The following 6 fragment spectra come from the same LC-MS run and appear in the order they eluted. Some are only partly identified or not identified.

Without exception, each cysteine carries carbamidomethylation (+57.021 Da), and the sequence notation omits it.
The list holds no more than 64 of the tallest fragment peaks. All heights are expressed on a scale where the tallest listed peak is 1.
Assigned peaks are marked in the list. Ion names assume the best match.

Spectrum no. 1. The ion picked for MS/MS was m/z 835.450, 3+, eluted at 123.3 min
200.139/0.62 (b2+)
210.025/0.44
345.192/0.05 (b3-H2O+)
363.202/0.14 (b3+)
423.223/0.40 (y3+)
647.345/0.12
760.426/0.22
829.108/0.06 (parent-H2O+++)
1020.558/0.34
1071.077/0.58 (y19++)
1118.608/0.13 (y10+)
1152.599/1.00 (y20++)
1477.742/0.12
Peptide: AKYTGTEQQHLKGNNIALIFEK at M+1
ID confidence: low, 60%
Precursor neutral mass: 2503.328 Da (M+1 peak)

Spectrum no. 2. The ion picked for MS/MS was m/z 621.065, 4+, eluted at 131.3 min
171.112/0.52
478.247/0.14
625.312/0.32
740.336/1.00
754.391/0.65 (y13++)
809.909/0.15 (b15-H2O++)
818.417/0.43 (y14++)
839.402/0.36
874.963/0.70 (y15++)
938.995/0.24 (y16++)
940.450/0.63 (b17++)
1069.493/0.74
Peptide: SAASTWQLQGEQLVHDQNGVRR at M+1
ID confidence: low, 60%
Precursor neutral mass: 2480.231 Da (M+1 peak)

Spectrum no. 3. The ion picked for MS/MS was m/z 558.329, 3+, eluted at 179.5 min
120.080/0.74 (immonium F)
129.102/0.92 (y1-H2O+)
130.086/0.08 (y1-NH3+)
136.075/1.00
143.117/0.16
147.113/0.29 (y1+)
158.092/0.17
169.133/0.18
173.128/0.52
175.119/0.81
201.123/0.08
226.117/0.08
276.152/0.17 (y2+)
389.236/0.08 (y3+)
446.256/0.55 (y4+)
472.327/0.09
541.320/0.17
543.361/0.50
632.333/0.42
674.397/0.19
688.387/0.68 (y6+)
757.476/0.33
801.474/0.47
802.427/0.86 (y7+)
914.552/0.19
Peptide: FVKPATLINELGIEK at M+1
ID confidence: fairly high, 90%
Modifications: none; Matched intensity: 45%; Precursor neutral mass: 1671.965 Da (M+1 peak); Order not fixed by the main ion series: F1-I8, E10-L11

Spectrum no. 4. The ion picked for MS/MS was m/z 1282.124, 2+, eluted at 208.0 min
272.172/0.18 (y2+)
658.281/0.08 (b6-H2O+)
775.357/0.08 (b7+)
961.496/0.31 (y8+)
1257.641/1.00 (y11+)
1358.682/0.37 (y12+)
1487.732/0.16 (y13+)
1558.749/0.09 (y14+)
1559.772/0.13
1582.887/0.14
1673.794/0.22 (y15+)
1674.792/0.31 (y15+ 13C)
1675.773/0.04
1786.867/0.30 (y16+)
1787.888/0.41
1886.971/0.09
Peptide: TTSEAWVLDAETPQAPFTCLAPR at M+2
ID confidence: fairly high, 90%
Modifications: only the fixed ones; Matched intensity: 79%; Precursor neutral mass: 2562.233 Da (M+2 peak); Order not fixed by the main ion series: T1-V7, P13-A15, P16-A21, P22-R23

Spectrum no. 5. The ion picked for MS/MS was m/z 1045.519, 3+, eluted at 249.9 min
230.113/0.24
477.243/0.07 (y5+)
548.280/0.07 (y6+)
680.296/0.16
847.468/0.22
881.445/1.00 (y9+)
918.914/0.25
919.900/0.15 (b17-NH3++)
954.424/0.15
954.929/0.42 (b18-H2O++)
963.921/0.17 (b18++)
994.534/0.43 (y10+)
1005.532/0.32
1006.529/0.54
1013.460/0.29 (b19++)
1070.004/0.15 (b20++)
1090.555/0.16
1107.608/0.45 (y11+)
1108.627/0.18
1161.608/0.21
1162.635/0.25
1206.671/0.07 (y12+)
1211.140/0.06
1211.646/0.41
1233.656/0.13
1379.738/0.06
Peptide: FWVAEHHN(+0.98)MDGIASSATAVLIGYLAGGTSR at M+2
ID confidence: low, 60%
Precursor neutral mass: 3133.535 Da (M+2 peak)

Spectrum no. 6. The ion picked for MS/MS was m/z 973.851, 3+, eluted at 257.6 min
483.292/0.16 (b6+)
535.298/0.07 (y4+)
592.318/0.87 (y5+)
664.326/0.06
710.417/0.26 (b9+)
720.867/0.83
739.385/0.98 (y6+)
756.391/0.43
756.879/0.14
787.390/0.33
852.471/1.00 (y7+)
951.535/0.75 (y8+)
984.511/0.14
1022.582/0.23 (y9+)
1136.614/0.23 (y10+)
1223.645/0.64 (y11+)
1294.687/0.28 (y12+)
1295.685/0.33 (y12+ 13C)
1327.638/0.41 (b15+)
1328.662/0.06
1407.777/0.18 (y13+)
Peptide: VIGGGVGGITESDANLALASNAVLFGFNVR at M+1
ID confidence: low, 45%
Competing matches: VVAGGVGGITESDANLALASNAVLFGFNVR at M+1 - low, 45%
Precursor neutral mass: 2918.531 Da (M+1 peak)

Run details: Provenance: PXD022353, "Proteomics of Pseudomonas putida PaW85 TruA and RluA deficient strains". The specimen is from Pseudomonas putida KT2440. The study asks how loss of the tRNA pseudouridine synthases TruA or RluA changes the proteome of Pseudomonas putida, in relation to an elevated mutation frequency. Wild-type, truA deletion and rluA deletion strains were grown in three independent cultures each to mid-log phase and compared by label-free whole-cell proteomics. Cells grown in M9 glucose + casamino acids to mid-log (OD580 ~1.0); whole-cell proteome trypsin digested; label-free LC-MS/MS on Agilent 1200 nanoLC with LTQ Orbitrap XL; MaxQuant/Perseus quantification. Proteolytic enzyme: trypsin. Note that the instrument was LTQ Orbitrap XL.